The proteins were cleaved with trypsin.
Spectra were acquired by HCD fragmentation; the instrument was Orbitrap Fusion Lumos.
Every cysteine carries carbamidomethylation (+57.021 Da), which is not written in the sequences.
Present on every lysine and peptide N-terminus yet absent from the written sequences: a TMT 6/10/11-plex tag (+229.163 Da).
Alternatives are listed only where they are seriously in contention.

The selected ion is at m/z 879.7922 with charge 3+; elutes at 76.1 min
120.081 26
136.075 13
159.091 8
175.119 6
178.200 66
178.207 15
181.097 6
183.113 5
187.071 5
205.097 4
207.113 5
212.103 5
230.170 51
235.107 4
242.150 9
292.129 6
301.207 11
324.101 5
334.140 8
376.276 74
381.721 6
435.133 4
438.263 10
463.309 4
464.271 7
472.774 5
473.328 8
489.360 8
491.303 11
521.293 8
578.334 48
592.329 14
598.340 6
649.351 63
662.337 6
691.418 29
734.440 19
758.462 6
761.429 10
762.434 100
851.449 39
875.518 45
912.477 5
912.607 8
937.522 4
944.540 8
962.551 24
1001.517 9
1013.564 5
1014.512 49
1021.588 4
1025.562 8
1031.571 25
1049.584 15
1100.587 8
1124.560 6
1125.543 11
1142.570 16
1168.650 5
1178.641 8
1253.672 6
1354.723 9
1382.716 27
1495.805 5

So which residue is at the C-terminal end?
It is lysine (K).

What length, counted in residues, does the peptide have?
It contains 20 residues.

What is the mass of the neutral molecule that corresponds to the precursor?
(m/z − 1.00728) × 3 = 2636.355 Da.

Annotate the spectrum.
y1 = 376.276, y2 = 491.303, y3 = 578.334, y4 = 691.418, y5 = 851.449, y6 = 1014.512, y7 = 1142.570, b1 = 301.207, b2 = 464.271, b3 = 521.293, b4 = 592.329, b5 = 649.351, b6 = 762.434, b7 = 875.518, b8 = 962.551, b9 = 1049.584, b11 = 1253.672, b12 = 1382.716, b13 = 1495.805, y7-H2O = 1124.560, y7-NH3 = 1125.543, b8-H2O = 944.540, b9-H2O = 1031.571, b10-H2O = 1178.641, a6 = 734.440, a9 = 1021.588, a12 = 1354.723, int GE = 187.071, int FG = 205.097, int SF-CO = 207.113, int SF = 235.107, int LQ = 242.150, int QY = 292.129, int YC = 324.101, int FGE = 334.140, immonium F = 120.081, immonium Y = 136.075, cleaved tag = 230.170

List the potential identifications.
AYGAGLLSSFGELQYCLSDK
Chance of being right: 0.99

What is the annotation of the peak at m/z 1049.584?
m/z 1049.584 corresponds to b9, i.e. the first 9 residues (AYGAGLLSS), charge 1+.